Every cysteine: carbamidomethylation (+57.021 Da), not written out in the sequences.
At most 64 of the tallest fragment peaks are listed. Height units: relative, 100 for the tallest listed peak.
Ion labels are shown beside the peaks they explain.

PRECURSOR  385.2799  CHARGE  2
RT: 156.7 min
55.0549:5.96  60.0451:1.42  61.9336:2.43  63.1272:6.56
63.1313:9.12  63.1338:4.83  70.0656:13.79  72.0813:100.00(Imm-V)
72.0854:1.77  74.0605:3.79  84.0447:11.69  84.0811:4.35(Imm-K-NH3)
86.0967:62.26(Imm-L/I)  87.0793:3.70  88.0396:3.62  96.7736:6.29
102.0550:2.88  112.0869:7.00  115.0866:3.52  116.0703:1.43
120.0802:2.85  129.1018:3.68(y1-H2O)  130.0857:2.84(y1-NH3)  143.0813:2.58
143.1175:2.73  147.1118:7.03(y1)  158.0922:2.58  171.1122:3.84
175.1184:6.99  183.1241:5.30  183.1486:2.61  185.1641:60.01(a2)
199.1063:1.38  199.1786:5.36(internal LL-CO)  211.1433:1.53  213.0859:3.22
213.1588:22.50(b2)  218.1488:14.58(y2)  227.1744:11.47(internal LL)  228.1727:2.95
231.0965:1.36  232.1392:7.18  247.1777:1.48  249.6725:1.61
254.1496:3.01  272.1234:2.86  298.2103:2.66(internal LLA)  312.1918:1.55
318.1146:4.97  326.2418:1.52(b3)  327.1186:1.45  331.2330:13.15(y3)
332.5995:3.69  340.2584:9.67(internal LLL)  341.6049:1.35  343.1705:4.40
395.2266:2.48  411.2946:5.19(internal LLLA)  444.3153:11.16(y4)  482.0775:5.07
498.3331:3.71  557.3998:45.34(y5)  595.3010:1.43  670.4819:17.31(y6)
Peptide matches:
  VLLLLAK: firm, 99%
Mods: none | Precursor error: -2.7 ppm | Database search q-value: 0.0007 | Neutral mass: 768.545 Da | Residues the ladder does not order: none

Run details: Experimental condition: organism: Synechococcus; treatment: cyanophage infection. Enzymatic digestion was performed using trypsin. Note that the data were acquired on Q Exactive with HCD fragmentation.